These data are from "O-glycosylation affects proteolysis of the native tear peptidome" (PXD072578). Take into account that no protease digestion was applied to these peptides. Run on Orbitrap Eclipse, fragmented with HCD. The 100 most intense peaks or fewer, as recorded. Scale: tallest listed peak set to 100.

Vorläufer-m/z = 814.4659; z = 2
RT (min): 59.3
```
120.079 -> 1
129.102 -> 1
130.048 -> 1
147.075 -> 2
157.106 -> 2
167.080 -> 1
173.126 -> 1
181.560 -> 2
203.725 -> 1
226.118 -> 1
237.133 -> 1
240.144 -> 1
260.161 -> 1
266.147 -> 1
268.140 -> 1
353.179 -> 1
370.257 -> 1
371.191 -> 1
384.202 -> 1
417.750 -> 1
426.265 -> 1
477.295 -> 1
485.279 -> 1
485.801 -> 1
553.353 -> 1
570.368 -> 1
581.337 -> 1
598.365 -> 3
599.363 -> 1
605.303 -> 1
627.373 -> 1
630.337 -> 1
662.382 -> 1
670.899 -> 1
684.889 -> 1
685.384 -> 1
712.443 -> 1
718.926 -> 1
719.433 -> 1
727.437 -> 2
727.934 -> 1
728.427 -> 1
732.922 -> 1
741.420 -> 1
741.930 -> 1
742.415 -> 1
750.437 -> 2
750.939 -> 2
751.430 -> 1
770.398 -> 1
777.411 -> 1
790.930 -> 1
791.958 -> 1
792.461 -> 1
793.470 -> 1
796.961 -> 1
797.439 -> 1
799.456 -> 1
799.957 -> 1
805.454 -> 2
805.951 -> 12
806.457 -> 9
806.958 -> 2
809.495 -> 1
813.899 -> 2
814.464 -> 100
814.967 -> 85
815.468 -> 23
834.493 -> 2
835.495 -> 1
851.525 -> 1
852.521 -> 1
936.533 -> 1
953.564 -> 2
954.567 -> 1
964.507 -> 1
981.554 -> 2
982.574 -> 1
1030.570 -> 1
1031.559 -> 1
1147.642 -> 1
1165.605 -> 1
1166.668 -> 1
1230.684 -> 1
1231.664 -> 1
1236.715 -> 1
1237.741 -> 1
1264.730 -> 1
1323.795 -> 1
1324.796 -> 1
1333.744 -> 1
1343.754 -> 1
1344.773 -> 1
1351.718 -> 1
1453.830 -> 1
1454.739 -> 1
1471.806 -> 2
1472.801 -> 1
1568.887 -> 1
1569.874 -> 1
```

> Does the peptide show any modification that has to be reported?
Negative.

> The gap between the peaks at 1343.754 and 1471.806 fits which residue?
With a residue mass of 128.059, glutamine (Q) matches the gap of 128.052.

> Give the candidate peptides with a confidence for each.
  RQLSLPRFPSVSLQ	99%

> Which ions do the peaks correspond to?
120.079: F immonium; 130.048: y1-NH3; 147.075: y1; 260.161: y2; 268.140: b2-NH3; 370.257: a3; 371.191: internal-PSVS; 417.750: b7-NH3²⁺; 426.265: b7²⁺; 485.279: b4; 570.368: a5; 581.337: b5-NH3; 598.365: b5; 630.337: y6; 684.889: b12²⁺; 732.922: b13-NH3²⁺; 741.420: b13²⁺; 777.411: y7; 805.454: p-H2O²⁺; 805.951: p-NH3²⁺; 806.457: p-NH3²⁺ isotope; 806.958: p-NH3²⁺ 2nd isotope; 814.464: p²⁺; 814.967: p²⁺ isotope; 815.468: p²⁺ 2nd isotope; 834.493: b7-NH3; 835.495: b7-NH3 isotope; 851.525: b7; 852.521: b7 isotope; 981.554: b8-NH3; 1030.570: y9; 1230.684: y11; 1264.730: b11-NH3; 1343.754: y12; 1351.718: b12-NH3; 1453.830: y13-H2O; 1471.806: y13; 1472.801: y13 isotope

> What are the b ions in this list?
b4, b5, b7, b12 and b13.